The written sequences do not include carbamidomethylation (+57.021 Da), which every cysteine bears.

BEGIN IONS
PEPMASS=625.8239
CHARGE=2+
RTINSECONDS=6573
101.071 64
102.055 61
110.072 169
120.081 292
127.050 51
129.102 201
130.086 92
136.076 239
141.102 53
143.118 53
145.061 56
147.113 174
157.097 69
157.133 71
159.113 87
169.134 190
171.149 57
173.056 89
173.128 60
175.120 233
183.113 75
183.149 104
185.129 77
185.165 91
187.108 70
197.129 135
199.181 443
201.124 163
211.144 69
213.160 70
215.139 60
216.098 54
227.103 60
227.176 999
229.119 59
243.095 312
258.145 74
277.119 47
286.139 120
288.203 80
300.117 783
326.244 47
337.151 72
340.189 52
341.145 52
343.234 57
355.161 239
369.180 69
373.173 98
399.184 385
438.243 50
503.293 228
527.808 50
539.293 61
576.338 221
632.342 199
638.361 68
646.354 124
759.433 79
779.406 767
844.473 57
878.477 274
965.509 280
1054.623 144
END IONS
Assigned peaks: 175.12 y1+ +R, 288.20 y2+ +I, 503.29 y4+ +TN, 632.34 y5+ +E, 779.41 y6+ +F, 878.48 y7+ +V, 965.51 y8+ +S, 173.06 b2+ +GD, 286.14 b3+ +L, 373.17 b4+ +S, 355.16 b4-H2O+, 145.06 a2+, 258.15 a3+, 102.06 imm. E, 120.08 imm. F
Putative IDs:
#1 GDLSVFETNIR, probability 0.99
Elemental formula: C54H87N15O19 | Explained intensity: 31% | Bond coverage: 8 of 10 | Organism: Caenorhabditis elegans | Precursor neutral mass: 1249.633 Da | Stretches of unproven order: G1-D2, T8-N9

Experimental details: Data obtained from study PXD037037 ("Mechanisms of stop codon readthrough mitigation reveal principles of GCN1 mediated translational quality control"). Species listed for the study: Caenorhabditis elegans and Homo sapiens. Proteins were proteolysed with trypsin. Spectra were acquired by HCD fragmentation; the instrument was Q Exactive HF.